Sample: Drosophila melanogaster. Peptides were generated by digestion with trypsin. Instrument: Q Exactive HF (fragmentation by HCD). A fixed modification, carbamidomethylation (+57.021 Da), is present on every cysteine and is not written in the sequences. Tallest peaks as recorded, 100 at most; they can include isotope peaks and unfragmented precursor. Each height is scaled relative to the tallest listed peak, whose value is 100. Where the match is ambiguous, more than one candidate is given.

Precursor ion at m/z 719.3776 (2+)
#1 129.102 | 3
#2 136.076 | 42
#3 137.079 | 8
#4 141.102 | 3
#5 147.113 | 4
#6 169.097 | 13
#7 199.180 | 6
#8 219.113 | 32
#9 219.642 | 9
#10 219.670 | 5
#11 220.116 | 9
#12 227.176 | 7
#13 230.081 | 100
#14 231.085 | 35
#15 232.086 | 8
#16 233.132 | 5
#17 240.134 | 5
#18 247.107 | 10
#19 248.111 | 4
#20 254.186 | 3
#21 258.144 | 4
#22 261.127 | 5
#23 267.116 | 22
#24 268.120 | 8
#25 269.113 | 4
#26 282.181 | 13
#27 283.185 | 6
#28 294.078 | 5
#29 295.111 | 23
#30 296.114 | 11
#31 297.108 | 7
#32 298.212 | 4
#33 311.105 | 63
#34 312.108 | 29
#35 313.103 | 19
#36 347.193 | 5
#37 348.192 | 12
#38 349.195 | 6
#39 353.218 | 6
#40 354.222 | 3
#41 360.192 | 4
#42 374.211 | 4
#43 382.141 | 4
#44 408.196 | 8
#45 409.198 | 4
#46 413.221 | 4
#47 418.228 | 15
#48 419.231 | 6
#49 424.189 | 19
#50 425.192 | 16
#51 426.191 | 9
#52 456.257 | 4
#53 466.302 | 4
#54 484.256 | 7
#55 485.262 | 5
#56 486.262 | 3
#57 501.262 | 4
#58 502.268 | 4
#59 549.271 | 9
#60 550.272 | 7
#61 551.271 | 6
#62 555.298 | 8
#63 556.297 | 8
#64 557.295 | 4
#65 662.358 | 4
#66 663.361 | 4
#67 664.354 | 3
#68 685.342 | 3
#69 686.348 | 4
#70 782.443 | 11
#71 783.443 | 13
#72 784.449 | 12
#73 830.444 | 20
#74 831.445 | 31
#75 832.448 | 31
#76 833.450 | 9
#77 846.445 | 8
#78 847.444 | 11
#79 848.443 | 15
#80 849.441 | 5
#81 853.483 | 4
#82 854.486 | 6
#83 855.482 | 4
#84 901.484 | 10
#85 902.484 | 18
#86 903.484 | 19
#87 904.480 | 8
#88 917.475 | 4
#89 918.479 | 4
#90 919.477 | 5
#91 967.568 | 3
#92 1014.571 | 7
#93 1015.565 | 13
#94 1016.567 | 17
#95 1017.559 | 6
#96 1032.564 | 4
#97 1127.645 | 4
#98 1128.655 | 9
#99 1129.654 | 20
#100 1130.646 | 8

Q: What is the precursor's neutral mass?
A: Neutral mass: 1436.741 Da; formula: (m/z − 1.00728) × 2.

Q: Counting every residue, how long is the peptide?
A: Length: 13 residues.

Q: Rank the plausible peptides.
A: YM(+15.99)ILAPAIMAAEK
P(correct): 99%

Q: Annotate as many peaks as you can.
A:
m/z 129.102: y1-H2O
m/z 136.076: imm Y
m/z 137.079: imm Y iso1
m/z 147.113: y1
m/z 240.134: internal APA
m/z 247.107: b2-CH4SO
m/z 248.111: b2-CH4SO iso1
m/z 258.144: y2-H2O
m/z 282.181: internal LAP
m/z 283.185: internal LAP iso1
m/z 298.212: internal ILA
m/z 311.105: b2
m/z 312.108: b2 iso1
m/z 347.193: y3
m/z 353.218: internal LAPA
m/z 360.192: b3-CH4SO
m/z 374.211: internal M(+15.99)IL
m/z 413.221: internal PAIM
m/z 418.228: y4
m/z 419.231: y4 iso1
m/z 424.189: b3
m/z 484.256: internal PAIMA
m/z 549.271: y5
m/z 550.272: y5 iso1
m/z 555.298: internal PAIMAA
m/z 662.358: y6
m/z 830.444: y8
m/z 901.484: y9
m/z 1014.571: y10
m/z 1127.645: y11

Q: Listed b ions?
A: b2 and b3.

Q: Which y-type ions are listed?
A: y1, y3, y4, y5, y6, y8, y9, y10 and y11.